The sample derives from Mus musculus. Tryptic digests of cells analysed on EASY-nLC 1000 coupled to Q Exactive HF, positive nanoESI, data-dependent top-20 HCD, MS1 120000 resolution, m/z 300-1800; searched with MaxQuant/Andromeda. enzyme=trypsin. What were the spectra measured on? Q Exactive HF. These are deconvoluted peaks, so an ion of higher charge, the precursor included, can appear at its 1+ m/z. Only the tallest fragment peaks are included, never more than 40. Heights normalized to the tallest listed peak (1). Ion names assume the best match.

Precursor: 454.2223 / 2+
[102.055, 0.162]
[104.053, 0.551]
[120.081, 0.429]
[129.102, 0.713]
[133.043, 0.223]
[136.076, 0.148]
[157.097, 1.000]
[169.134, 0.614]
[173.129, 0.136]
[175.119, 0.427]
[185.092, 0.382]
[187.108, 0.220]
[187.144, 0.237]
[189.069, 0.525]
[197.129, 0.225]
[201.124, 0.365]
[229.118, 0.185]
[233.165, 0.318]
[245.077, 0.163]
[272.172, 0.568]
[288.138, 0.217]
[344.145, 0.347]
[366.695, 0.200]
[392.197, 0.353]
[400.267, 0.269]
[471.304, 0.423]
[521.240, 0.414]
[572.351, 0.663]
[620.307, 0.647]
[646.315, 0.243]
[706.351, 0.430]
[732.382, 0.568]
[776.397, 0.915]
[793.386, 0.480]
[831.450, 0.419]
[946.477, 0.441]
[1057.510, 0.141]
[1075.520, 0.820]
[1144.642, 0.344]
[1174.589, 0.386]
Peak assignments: 392.197 y3 +C[Propionamide]AK, 521.240 y4 +E, 620.307 y5 +V, 776.397 y7 +GV, 189.069 b2 +MG, 288.138 b3 +V, 129.102 y1-H2O, 201.124 y2-NH3, 102.055 E immonium, 104.053 M immonium
Possible sequences:
* MGVVEC[Propionamide]AK, 75%
Precursor neutral mass: 906.430 Da